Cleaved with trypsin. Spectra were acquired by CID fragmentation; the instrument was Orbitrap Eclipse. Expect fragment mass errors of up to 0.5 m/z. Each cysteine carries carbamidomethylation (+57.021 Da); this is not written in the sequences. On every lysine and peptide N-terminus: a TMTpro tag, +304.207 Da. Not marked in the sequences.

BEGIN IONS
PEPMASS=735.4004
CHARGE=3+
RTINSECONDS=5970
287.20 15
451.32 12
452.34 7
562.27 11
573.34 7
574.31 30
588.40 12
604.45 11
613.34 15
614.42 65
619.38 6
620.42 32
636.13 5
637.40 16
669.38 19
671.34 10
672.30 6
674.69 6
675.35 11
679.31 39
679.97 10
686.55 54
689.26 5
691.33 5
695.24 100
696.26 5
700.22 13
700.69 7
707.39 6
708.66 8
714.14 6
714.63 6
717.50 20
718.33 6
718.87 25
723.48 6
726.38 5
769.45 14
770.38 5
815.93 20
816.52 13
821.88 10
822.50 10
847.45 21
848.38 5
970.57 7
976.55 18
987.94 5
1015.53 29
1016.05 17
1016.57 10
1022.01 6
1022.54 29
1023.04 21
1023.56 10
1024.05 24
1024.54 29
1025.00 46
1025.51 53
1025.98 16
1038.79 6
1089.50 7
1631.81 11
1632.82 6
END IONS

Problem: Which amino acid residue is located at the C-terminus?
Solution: Arginine (R).

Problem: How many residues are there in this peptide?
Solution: Its length is 16 residues.

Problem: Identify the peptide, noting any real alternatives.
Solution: QELGDELQSLVDELRR
Estimated probability: 99%

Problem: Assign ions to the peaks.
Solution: 573.34 -> y4; 287.20 -> y4(2+); 614.42 -> y10(2+); 679.31 -> y11(2+); 821.88 -> y14(2+); 562.27 -> b2; 675.35 -> b3; 847.45 -> b5; 976.55 -> b6; 1089.50 -> b7; 1631.81 -> b12; 816.52 -> b12(2+); 1015.53 -> b15(2+); 671.34 -> y5-17; 769.45 -> y6-18; 970.57 -> y8-17; 848.38 -> b5 M+1; 1632.82 -> b12 M+1